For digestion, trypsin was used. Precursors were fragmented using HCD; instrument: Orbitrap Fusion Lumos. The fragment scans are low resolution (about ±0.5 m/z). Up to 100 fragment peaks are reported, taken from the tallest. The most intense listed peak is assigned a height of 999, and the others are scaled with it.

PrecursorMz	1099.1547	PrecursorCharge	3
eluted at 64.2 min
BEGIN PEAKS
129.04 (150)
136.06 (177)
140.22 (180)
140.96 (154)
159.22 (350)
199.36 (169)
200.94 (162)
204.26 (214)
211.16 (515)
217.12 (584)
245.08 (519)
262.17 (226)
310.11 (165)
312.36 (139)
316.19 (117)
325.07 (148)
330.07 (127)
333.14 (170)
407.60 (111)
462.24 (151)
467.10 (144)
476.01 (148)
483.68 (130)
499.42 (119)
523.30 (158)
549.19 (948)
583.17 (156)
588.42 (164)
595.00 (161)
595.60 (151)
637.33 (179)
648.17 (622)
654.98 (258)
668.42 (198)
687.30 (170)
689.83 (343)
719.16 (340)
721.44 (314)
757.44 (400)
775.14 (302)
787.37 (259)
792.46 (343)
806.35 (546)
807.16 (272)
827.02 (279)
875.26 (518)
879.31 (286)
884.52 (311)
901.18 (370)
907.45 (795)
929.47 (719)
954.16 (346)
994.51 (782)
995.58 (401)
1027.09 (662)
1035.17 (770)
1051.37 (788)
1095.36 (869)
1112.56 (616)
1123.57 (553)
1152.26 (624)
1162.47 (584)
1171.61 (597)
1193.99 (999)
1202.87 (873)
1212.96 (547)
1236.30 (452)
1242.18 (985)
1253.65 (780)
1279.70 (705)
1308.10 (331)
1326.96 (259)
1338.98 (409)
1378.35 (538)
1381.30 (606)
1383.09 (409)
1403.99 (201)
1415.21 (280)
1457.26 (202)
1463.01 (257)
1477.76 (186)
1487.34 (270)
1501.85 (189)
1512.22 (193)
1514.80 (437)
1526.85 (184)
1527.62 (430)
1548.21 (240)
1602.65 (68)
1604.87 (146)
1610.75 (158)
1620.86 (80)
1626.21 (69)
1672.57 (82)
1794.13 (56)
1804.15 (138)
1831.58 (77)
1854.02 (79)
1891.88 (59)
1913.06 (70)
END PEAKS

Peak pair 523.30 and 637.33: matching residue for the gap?
Observed 114.03, residue mass 114.04, matched to asparagine (N).

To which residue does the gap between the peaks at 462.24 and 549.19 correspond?
It works out to 86.95, which fits serine (S) (residue mass 87.03).

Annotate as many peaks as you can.
ion	m/z
y2 +SR	262.17
y3 +A	333.14
y4 +E	462.24
y5 +S	549.19
y6 +V	648.17
y7 +A	719.16
y8 +S	806.35
y9 +T	907.45
y10 +S	994.51
y11 +E	1123.57
y13 +EE	1381.30
y22++	1171.61
y23++ +E	1236.30
y24++ +S	1279.70
b2 +LM	245.08
b4 +YD	523.30
b5 +N	637.33
b8 +TSE	954.16
b14++	792.46
y3-NH3	316.19
b15-H2O++	827.02
a2	217.12
Imm-Y	136.06
y8 isotope	807.16
y10 isotope	995.58

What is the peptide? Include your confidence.
LMYDNTSEVTGKEDSIMEEESTSAVSEASR
Confidence in the match: 99%

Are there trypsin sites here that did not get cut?
The enzyme failed to cut after K12, giving a count of 1.

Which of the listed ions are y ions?
y2, y3, y4, y5, y6, y7, y8, y9, y10, y11, y13, y22, y23 and y24.

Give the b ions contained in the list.
b2, b4, b5, b8 and b14.

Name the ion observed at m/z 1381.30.
m/z 1381.30 = y13; the last 13 residues (EEESTSAVSEASR), charge 1+.